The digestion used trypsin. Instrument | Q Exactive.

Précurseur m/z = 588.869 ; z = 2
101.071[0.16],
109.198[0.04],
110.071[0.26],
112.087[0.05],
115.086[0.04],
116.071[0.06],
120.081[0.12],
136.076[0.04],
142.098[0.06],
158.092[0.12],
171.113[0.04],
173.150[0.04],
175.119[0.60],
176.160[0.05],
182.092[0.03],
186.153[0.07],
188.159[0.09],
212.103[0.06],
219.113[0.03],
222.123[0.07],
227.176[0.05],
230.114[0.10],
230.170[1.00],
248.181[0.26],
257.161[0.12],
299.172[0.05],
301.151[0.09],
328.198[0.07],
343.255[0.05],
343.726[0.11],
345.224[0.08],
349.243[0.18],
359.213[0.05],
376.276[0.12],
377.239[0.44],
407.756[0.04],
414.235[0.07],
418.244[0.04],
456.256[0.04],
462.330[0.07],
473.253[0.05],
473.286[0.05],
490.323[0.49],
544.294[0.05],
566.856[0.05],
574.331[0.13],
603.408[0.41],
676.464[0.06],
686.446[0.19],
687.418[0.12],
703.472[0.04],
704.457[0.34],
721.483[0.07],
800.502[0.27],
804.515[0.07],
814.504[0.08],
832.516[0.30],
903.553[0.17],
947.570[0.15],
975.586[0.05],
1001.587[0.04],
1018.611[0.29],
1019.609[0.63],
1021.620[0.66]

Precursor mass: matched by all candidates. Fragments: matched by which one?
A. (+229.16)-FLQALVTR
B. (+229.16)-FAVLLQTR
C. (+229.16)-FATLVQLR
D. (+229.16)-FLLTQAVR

(D)

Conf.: confident
Matched peaks:
- y1, 175.119
- y3, 345.224
- y4, 473.286
- y5, 574.331
- y6, 687.418
- y7, 800.502
- b1, 377.239
- b2, 490.323
- b3, 603.408
- b4, 704.457
- b5, 832.516
- b6, 903.553
- y1-NH3, 158.092
- y2-NH3, 257.161
- y3-NH3, 328.198
- y4-NH3, 456.256
- b4-H2O, 686.446
- b5-H2O, 814.504
- a1, 349.243
- a2, 462.330
- a4, 676.464
- a5, 804.515
- int(AV), 171.113
- int(TQ-H2O), 212.103
- int(LL), 227.176
- int(TQ), 230.114
- int(QAV), 299.172
- int(TQA), 301.151
- int(LTQA), 414.235
- immonium Q, 101.071
- immonium R-NH3, 112.087
- immonium F, 120.081
- whole tag, 230.170